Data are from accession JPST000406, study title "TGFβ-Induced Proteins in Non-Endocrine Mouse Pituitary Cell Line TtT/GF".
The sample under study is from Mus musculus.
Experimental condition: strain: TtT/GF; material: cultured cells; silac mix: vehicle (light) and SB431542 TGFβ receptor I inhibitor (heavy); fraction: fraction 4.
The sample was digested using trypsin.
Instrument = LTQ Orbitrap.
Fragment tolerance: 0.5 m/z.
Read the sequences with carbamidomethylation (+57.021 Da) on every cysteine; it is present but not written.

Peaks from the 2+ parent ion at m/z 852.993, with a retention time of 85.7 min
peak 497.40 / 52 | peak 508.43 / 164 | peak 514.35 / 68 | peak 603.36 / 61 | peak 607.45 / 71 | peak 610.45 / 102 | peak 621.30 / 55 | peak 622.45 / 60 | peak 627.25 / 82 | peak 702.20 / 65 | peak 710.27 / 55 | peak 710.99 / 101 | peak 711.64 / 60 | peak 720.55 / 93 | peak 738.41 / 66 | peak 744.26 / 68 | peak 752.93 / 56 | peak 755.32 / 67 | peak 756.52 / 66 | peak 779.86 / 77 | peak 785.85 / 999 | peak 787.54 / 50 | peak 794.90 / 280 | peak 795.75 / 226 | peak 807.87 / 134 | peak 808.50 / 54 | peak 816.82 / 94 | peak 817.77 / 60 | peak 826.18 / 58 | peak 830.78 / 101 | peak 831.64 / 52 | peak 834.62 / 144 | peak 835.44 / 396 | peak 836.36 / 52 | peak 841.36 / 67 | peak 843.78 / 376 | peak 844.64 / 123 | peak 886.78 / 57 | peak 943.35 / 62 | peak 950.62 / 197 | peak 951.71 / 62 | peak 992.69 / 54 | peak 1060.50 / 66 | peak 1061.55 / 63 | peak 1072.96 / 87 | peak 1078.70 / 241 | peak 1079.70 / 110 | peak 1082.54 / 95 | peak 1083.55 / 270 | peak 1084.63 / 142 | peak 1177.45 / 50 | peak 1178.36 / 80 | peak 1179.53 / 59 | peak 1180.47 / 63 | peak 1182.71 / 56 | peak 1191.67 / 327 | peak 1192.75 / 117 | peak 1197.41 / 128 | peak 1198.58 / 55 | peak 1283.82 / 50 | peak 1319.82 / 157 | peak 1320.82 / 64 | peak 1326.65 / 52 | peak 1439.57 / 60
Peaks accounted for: y4 = 508.43; y5 +V = 607.45; y6 +L = 720.55; y8 +TE = 950.62; y9 +Q = 1078.70; y10 +L = 1191.67; y11 +Q = 1319.82; y13^2+ +NA = 752.93; b5 = 514.35; b6 +L = 627.25; b7 +Q = 755.32; b12 = 1326.65; b5-NH3 = 497.40; b6-NH3 = 610.45; b7-NH3 = 738.41; precursor-H2O^2+ = 843.78; y8 iso1 = 951.71; y9 iso1 = 1079.70; y10 iso1 = 1192.75; y11 iso1 = 1320.82
First choice: ISNAQLQTELVEILK(+6) (high)
Modifications: a heavy SILAC label on K15
Molecular formula: C69[13C]6H131N19O25
Monoisotopic mass: 1703.9765 Da
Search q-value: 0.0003
Measured neutral mass: 1703.971 Da
Residues whose order the peaks leave open: I1-S2, N3-A4, T8-E9, I13-K15